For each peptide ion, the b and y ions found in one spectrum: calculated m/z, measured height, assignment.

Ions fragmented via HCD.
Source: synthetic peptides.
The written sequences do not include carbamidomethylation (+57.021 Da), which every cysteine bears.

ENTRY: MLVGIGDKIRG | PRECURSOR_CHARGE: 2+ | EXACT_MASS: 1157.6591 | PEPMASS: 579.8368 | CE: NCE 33
1027.626 | 6.0 <y10>; 914.542 | 72.0 <y9>; 815.473 | 100.0 <y8>; 758.452 | 17.0 <y7>; 645.368 | 56.0 <y6>; 588.346 | 5.0 <y5>; 571.327 | 4.0 <b6>; 514.317 | 14.0 <y10^2+>;
473.319 | 61.0 <y4>; 457.775 | 45.0 <y9^2+>; 408.240 | 29.0 <y8^2+>; 401.222 | 16.0 <b4>; 379.730 | 3.0 <y7^2+>; 345.224 | 3.0 <y3>; 344.200 | 8.0 <b3>; 323.188 | 5.0 <y6^2+>;
245.132 | 79.0 <b2>

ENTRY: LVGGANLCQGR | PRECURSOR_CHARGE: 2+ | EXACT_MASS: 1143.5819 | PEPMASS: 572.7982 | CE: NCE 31
1031.505 | 5.0 <y10>; 932.437 | 100.0 <y9>; 875.415 | 8.0 <y8>; 818.394 | 5.0 <y7>; 747.357 | 14.0 <y6>; 633.314 | 8.0 <y5>; 520.230 | 18.0 <y4>; 516.256 | 5.0 <y10^2+>;
466.722 | 3.0 <y9^2+>; 374.182 | 1.0 <y6^2+>; 360.199 | 4.0 <y3>; 270.181 | 2.0 <b3>; 232.140 | 4.0 <y2>; 213.160 | 14.0 <b2>; 175.119 | 1.0 <y1>

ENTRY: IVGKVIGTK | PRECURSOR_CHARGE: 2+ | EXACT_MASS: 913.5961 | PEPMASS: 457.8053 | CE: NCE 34
801.519 | 30.0 <y8>; 702.451 | 100.0 <y7>; 645.429 | 5.0 <y6>; 610.429 | 1.0 <b6>; 517.334 | 20.0 <y5>; 497.345 | 7.0 <b5>; 418.266 | 24.0 <y4>; 401.263 | 27.0 <y8^2+>;
398.276 | 9.0 <b4>; 351.729 | 12.0 <y7^2+>; 323.218 | 3.0 <y6^2+>; 305.182 | 17.0 <y3>; 270.181 | 2.0 <b3>; 248.160 | 4.0 <y2>; 213.160 | 15.0 <b2>; 147.113 | 10.0 <y1>